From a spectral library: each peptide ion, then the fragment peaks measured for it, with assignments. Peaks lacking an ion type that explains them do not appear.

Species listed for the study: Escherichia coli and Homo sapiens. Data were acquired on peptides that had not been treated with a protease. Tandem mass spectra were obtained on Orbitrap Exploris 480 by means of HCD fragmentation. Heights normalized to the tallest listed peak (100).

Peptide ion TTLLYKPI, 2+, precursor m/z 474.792
229.155 (100) [y2]
175.107 (73) [a2]
203.103 (55) [b2]
185.092 (48) [b2-H2O]
298.176 (40) [b3-H2O]
136.076 (33) [imm. Y]
357.250 (27) [y3]
746.484 (26) [y6]
520.319 (22) [y4]
390.240 (15) [internal-LLY]
316.187 (9) [b3]
132.102 (6) [y1]
Confidence: 99%

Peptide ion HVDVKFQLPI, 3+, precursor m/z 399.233
229.155 (100) [y2]
120.081 (71) [imm. F]
110.071 (36) [imm. H]
237.135 (35) [b2]
451.230 (33) [b4]
209.140 (23) [a2]
419.217 (20) [b7-NH3++]
352.162 (19) [b3]
484.273 (19) [b8++]
276.133 (17) [internal-FQ]
427.730 (17) [b7++]
354.694 (14) [b6-H2O++]
475.760 (13) [b8-NH3++]
579.323 (9) [b5]
334.151 (7) [b3-H2O]
423.235 (6) [a4]
708.388 (5) [b6-H2O]
475.266 (5) [b8-H2O++]
132.102 (5) [y1]
854.448 (4) [b7]
363.702 (4) [b6++]
517.315 (3) [internal-KFQL]
Confidence: 99%

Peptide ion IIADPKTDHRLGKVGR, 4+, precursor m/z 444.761
461.788 (100) [y8++]
455.269 (95) [y12+++]
199.181 (49) [a2]
569.827 (48) [y10++]
682.400 (29) [y12++]
633.874 (27) [y11++]
442.230 (18) [internal-DPKT]
110.071 (18) [imm. H]
226.155 (18) [internal-PK]
227.176 (17) [b2]
517.290 (16) [y14+++]
554.985 (16) [y15+++]
300.155 (8) [internal-IAD]
561.320 (6) [y10-H2O++ isotope]
739.917 (6) [y13++]
519.307 (6) [y9++]
422.918 (5) [y11+++]
560.817 (5) [y10-H2O++]
159.077 (5) [internal-AD-CO]
453.274 (5) [y8-NH3++]
171.114 (4) [internal-LG]
413.241 (4) [b4]
625.362 (4) [y11-NH3++]
157.134 (3) [internal-IA-CO]
186.125 (3) [internal-GK]
185.129 (3) [internal-IA]
187.072 (3) [internal-AD]
673.888 (3) [y12-NH3++]
493.607 (3) [y13+++]
Confidence: 99%

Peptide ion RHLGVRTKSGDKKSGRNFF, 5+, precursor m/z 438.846
727.352 (100) [y6]
120.081 (78) [imm. F]
403.227 (62) [b11+++]
595.324 (59) [y16+++]
294.167 (57) [b2]
492.275 (53) [y8++]
435.443 (44) [p-NH3^5]
604.338 (39) [b11++]
435.645 (37) [p-NH3^5 isotope]
435.244 (34) [p-H2O^5]
166.086 (34) [y1]
147.587 (28) [b2++]
435.844 (26) [p-NH3^5 2nd isotope]
110.071 (24) [imm. H]
855.447 (24) [y7]
445.925 (22) [b12+++]
640.319 (17) [y5]
576.315 (16) [y15+++]
474.798 (16) [b8++]
428.228 (12) [y7++]
483.757 (11) [y8-NH3++]
Confidence: 99%